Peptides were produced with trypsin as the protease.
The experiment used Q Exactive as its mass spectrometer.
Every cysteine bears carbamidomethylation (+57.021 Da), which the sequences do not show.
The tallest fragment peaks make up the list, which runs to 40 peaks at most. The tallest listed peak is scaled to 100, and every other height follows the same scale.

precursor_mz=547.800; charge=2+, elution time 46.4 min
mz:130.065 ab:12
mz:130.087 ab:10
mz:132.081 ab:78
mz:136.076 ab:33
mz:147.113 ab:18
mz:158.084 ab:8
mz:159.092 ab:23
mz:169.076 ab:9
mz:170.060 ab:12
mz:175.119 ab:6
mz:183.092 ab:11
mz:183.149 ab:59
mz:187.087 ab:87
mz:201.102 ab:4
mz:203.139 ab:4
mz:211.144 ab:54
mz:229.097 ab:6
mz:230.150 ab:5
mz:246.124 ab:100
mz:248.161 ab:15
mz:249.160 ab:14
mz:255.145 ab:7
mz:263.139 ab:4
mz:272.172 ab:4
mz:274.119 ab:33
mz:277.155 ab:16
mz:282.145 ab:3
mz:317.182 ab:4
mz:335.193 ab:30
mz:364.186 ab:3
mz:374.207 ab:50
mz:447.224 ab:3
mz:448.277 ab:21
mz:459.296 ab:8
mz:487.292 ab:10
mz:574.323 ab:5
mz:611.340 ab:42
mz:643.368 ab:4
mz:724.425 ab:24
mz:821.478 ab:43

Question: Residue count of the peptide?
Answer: 9 residues long.

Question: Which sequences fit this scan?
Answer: SWPLYLSTK
Assignment confidence: 0.99

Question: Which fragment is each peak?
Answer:
a2 246.124
internal-PL-CO 183.149
internal-PL 211.144
internal-PLY 374.207
y7 821.478
y5 611.340
b2 274.119
immonium Y 136.076
y3 335.193
y6 724.425
immonium W 159.092
y4 448.277
y1 147.113
internal-LY 277.155
y2 248.161
internal-LY-CO 249.160
y1-NH3 130.087
internal-PLYL 487.292
internal-PLYLS 574.323
y2-H2O 230.150
y3-H2O 317.182
internal-YLS 364.186

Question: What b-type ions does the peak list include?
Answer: b2.

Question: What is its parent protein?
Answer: isocitrate dehydrogenase (NADP(+)) (IDH1, A0A9L0TM63), residues 431 to 439.

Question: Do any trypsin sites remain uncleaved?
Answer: No.

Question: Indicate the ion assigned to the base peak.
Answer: It is a2 at m/z 246.124: the first 2 residues (SW), charge 1+, minus CO.